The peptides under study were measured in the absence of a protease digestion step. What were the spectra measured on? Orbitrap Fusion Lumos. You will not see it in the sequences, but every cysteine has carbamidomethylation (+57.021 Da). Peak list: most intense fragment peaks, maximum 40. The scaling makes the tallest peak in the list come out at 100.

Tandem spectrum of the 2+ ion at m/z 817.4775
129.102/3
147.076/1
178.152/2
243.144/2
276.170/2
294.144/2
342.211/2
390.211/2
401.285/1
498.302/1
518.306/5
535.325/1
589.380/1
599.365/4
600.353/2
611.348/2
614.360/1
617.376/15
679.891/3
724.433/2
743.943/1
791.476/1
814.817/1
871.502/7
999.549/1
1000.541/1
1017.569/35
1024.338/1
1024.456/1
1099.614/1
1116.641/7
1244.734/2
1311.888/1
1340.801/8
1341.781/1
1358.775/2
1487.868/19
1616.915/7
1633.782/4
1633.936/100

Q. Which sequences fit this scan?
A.
1) FKNKVPEKQKLFQ, 0.99

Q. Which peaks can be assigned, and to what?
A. 1633.94 precursor | 1017.57 y8 | 1487.87 b12 | 617.38 b5 | 1340.80 b11 | 1116.64 y9 | 518.31 b4 | 599.37 b5-H2O | 679.89 y11²⁺ | 724.43 PEKQKL internal | 1244.73 y10 | 390.21 b3 | 276.17 b2 | 243.14 KN internal | 294.14 y2 | 600.35 b5-NH3 | 1358.78 y11 | 342.21 NKV internal | 611.35 PEKQK internal | 1000.54 y8-NH3 | 589.38 a5 | 535.33 y4 | 1099.61 b9 | 791.48 y6 | 743.94 y12²⁺ | 147.08 y1 | 614.36 b10²⁺

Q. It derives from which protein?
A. Putative cytochrome c oxidase subunit 7A3, mitochondrial (COX7A2P2, O60397, Homo sapiens), residues 24 to 36; number of other genes with the same peptide: 1.